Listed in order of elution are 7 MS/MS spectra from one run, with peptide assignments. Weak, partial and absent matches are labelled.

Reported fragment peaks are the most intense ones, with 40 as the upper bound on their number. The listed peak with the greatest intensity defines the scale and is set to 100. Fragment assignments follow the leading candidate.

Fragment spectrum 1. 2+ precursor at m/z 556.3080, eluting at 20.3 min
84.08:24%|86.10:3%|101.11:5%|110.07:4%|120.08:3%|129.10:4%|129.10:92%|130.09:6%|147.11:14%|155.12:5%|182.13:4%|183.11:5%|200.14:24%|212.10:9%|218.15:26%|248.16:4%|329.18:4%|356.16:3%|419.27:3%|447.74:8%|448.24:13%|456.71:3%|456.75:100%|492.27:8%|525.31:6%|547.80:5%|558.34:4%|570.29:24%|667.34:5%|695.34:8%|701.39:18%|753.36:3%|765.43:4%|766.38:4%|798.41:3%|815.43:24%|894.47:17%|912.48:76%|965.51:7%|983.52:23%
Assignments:
* 147.11 = y1 +K
* 218.15 = y2 +A
* 701.39 = y7
* 815.43 = y8 +N
* 912.48 = y9 +P
* 456.75 = y9++
* 983.52 = y10 +A
* 492.27 = y10++
* 200.14 = b2 +KA
* 765.43 = b8
* 894.47 = b9 +E
* 447.74 = b9++
* 965.51 = b10 +A
* 129.10 = y1-H2O
* 130.09 = y1-NH3
* 329.18 = y3-H2O
* 798.41 = y8-NH3
* 448.24 = y9-NH3++
* 182.13 = b2-H2O
* 183.11 = b2-NH3
* 101.11 = a1
* 547.80 = parent-NH3++
* 212.10 = PN internal
* 356.16 = PNGS internal
* 84.08 = Imm-K-NH3
* 86.10 = Imm-L/I
Best candidate: KAPNGSPLEAK [very high]
Formula: C48H82N14O16
Bond coverage: 7 of 10
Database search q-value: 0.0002
Protein match: RagB/SusD family nutrient uptake outer membrane protein (CUB97_06185, A0A2M8M9H4)
Order not fixed by the main ion series: G5-L8

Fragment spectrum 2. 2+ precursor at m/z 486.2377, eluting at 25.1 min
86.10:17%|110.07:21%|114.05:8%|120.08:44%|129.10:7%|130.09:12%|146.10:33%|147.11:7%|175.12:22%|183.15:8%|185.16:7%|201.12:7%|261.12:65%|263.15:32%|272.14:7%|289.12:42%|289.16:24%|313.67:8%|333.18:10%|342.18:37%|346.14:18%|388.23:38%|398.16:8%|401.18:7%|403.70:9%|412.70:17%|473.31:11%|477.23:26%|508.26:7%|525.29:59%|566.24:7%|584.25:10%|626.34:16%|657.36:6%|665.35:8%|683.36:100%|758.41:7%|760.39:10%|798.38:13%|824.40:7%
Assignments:
* 175.12 = y1 +R
* 289.16 = y2 +N
* 388.23 = y3 +V
* 525.29 = y4 +H
* 263.15 = y4++
* 626.34 = y5 +T
* 313.67 = y5++
* 683.36 = y6 +G
* 342.18 = y6++
* 798.38 = y7 +D
* 289.12 = b2 +(+26)-FD
* 346.14 = b3 +G
* 584.25 = b5 +TH
* 272.14 = y2-NH3
* 508.26 = y4-NH3
* 665.35 = y6-H2O
* 333.18 = y6-H2O++
* 566.24 = b5-H2O
* 146.10 = a1
* 261.12 = a2
* 477.23 = parent-H2O++
* 110.07 = Imm-H
* 120.08 = Imm-F
Best candidate: (+26)-FDGTHVNR [high]
Bond coverage: 7 of 7
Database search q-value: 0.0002
Order not fixed by the main ion series: none

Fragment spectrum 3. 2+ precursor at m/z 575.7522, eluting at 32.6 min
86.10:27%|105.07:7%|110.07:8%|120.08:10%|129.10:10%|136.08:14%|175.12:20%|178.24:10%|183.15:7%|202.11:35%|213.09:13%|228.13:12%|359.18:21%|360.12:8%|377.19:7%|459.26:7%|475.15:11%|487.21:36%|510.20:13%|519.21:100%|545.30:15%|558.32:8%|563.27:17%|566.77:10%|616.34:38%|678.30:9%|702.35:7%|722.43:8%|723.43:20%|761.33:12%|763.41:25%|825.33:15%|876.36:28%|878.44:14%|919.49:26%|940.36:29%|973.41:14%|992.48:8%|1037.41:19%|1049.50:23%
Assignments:
* 175.12 = y1 +R
* 377.19 = y2 +W(ox)
* 563.27 = y3 +W
* 678.30 = y4 +D
* 825.33 = y5 +M(ox)
* 940.36 = y6 +D
* 1037.41 = y7 +P
* 519.21 = y7++
* 359.18 = y2-H2O
* 761.33 = y5-CH4SO
* 876.36 = y6-CH4SO
* 973.41 = y7-CH4SO
* 487.21 = y7-CH4SO++
* 510.20 = y7-H2O++
* 183.15 = a2
* 360.12 = PDM(ox) internal
* 475.15 = PDM(ox)D internal
* 86.10 = Imm-L/I
Best candidate: IPDM(ox)DWW(ox)R [moderate]

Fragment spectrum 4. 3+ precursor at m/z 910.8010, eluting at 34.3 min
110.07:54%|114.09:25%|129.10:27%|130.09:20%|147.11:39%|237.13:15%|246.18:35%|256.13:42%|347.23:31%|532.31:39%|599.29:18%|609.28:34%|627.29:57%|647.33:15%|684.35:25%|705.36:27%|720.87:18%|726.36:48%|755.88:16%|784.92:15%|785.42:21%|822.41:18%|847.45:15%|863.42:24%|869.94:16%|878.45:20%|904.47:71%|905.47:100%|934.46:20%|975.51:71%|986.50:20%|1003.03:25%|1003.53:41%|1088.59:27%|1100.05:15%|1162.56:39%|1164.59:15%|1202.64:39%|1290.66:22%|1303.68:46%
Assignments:
* 147.11 = y1 +K
* 246.18 = y2 +V
* 347.23 = y3 +T
* 532.31 = y5 +NA
* 647.33 = y6 +D
* 847.45 = y8 +SI
* 904.47 = y9 +G
* 975.51 = y10 +A
* 1088.59 = y11 +L
* 1202.64 = y12 +N
* 1303.68 = y13 +T
* 720.87 = y14++ +H
* 784.92 = y15++ +K
* 1003.03 = y19++
* 256.13 = b2 +(ac)-VN
* 627.29 = b5 +FSH
* 726.36 = b6 +V
* 863.42 = b7 +H
* 934.46 = b8 +A
* 1162.56 = b10 +ID
* 1290.66 = b11 +K
* 878.45 = b15++
* 1100.05 = b20++
* 129.10 = y1-H2O
* 130.09 = y1-NH3
* 609.28 = b5-H2O
* 705.36 = b12-H2O++
* 755.88 = b13-H2O++
* 869.94 = b15-NH3++
* 114.09 = a1
* 599.29 = a5
* 237.13 = HV internal
* 110.07 = Imm-H
* 785.42 = y15++ 13C
* 1003.53 = y19++ 13C
Best candidate: (ac)-VNFSHVHAIDKHTNLAGSIDNATVK [high]
Formula: C119H188N36O38
Bond coverage: 18 of 24
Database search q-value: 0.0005
Order not fixed by the main ion series: V1-N2, F3-H5, I9-D10, S18-I19, N21-A22

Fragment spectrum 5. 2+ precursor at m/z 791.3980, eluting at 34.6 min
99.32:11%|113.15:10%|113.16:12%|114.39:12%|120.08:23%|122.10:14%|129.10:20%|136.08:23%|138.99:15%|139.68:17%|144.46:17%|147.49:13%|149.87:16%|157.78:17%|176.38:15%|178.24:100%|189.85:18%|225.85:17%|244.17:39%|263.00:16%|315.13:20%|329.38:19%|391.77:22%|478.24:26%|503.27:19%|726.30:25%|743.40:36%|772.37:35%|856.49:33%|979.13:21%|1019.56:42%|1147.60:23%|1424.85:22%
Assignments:
* 244.17 = y2 +PK
* 743.40 = y7
* 856.49 = y8 +L
* 1019.56 = y9 +Y
* 1147.60 = y10 +Q
* 726.30 = b6
* 129.10 = y1-H2O
* 315.13 = NGE(me) internal
* 120.08 = Imm-F
* 136.08 = Imm-Y
Best candidate: ASFEQYLNGE(me)GKPK [very low]

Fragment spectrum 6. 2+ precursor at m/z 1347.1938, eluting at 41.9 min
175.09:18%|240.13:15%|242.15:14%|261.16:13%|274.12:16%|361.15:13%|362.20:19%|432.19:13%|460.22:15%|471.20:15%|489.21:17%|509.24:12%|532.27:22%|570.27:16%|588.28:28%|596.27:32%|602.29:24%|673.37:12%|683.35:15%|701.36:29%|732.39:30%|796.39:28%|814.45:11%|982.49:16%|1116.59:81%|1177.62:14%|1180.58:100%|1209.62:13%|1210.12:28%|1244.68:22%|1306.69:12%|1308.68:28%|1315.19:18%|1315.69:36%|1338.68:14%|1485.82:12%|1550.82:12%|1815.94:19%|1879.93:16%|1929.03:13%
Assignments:
* 261.16 = y2 +NK
* 362.20 = y3 +T
* 509.24 = y4 +M(ox)
* 596.27 = y5 +S
* 796.39 = y7 +SL
* 982.49 = y9 +SV
* 1180.58 = y11 +PT
* 1308.68 = y12 +K
* 1879.93 = y17
* 460.22 = b4
* 588.28 = b6 +AG
* 701.36 = b7 +I
* 814.45 = b8 +I
* 532.27 = y5-CH4SO
* 732.39 = y7-CH4SO
* 1116.59 = y11-CH4SO
* 1244.68 = y12-CH4SO
* 1485.82 = y14-CH4SO
* 1815.94 = y17-CH4SO
* 1929.03 = y18-CH4SO
* 1209.62 = y22-H2O++
* 1210.12 = y22-NH3++
* 240.13 = b3-H2O
* 570.27 = b6-H2O
* 683.35 = b7-H2O
* 673.37 = a7
* 1315.19 = parent-CH4SO++
* 1338.68 = parent-NH3++
* 242.15 = LQ internal
* 274.12 = AW(ox) internal
* 361.15 = SAW(ox) internal
* 432.19 = SAW(ox)A internal
* 1315.69 = parent-CH4SO++ 13C
Best candidate: VSAW(ox)AGIINSELQKPTSVSLSM(ox)TNK [moderate]

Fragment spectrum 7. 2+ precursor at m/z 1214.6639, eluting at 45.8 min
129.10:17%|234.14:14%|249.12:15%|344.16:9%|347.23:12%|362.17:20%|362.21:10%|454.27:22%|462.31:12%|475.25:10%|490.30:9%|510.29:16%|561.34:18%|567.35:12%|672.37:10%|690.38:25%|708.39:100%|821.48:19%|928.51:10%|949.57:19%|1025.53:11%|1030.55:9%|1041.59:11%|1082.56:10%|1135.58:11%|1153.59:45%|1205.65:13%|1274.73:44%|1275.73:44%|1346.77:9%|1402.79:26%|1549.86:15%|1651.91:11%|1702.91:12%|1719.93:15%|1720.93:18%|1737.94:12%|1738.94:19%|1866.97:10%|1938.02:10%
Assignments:
* 234.14 = y2 +SK
* 347.23 = y3 +L
* 510.29 = y4 +Y
* 708.39 = y6 +PT
* 821.48 = y7 +L
* 949.57 = y8 +K
* 1274.73 = y11 +PLD
* 1402.79 = y13 +GA
* 1549.86 = y14 +F
* 1737.94 = y16 +ST
* 1866.97 = y17 +E
* 1938.02 = y18 +A
* 490.30 = b4
* 561.34 = b5 +A
* 690.38 = b6 +E
* 1025.53 = b9 +STF
* 1082.56 = b10 +G
* 1153.59 = b11 +A
* 1719.93 = b16
* 129.10 = y1-H2O
* 1720.93 = y16-NH3
* 672.37 = b6-H2O
* 1135.58 = b11-H2O
* 1702.91 = b16-NH3
* 462.31 = a4
* 1205.65 = parent-NH3++
* 249.12 = TF internal
* 344.16 = PTY-H2O internal
* 362.17 = PTY internal
* 362.21 = TFL internal
* 454.27 = PLDK internal
* 475.25 = LPTY internal
* 567.35 = PLDKL internal
* 1275.73 = y11 13C
* 1738.94 = y16 13C
Best candidate: KTFLAESTFGAPLDKLPTYLSK selected as M+1 [very high]
Formula: C114H179N25O33
Bond coverage: 13 of 21
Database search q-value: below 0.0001
Protein match: Biopolymer transporter ExbD (CTM46_04295, A0A2D3LJF0)
Order not fixed by the main ion series: K1-L4, S7-T8, P12-D14, P17-T18, S21-K22

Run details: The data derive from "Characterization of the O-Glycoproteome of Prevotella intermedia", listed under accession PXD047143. The origin of the sample is Prevotella intermedia ATCC 25611 = DSM 20706. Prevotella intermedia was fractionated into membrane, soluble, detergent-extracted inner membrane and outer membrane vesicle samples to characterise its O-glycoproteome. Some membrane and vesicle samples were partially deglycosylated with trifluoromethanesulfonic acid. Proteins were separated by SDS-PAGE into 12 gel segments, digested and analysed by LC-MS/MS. Protease for the digest: trypsin. Mass spectrometer: Orbitrap Fusion Lumos.